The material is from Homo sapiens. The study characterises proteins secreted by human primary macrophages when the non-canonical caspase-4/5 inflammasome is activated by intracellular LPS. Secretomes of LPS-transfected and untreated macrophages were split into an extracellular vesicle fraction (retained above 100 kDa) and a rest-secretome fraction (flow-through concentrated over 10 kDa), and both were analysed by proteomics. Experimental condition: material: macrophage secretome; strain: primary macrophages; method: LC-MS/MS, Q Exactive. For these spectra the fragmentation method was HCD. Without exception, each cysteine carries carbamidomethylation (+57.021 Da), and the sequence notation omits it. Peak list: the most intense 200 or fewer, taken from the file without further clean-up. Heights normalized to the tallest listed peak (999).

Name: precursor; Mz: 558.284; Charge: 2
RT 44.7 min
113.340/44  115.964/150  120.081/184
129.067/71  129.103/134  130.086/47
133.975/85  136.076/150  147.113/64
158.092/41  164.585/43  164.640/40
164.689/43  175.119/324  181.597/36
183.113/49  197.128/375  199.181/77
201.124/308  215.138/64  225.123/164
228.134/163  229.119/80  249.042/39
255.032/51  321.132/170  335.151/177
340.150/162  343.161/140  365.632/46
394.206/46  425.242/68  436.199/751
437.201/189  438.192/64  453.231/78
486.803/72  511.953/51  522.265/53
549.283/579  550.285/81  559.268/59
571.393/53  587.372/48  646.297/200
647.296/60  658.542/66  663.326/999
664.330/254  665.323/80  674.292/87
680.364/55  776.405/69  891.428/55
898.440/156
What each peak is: [(663.326, "y5"), (436.199, "y3"), (549.283, "y4"), (197.128, "a2"), (175.119, "y1"), (201.124, "internal ID-CO"), (664.330, "y5 isotope"), (646.297, "y5-NH3"), (437.201, "y3 isotope"), (335.151, "y2"), (225.123, "b2"), (228.134, "internal LN"), (340.150, "b3"), (343.161, "internal DLN"), (550.285, "y4 isotope"), (229.119, "internal ID"), (453.231, "b4"), (776.405, "y6"), (425.242, "a4"), (215.138, "internal IT"), (647.296, "y5-NH3 isotope"), (891.428, "y7"), (680.364, "b6"), (158.092, "y1-NH3")]
Likeliest peptide: (pyro)-QIDLNITCR
Probability correct: 0.99
Molecular formula: C46H78N14O16S | Calculated mass: 1114.5441 Da | Explained intensity: 70% | Backbone bonds with an ion: 7 of 8 | Protein match: CD44 antigen (CD44, P16070) | Position in protein: 21-29 | Protein's organism: Homo sapiens | Observed mass: 1114.553 Da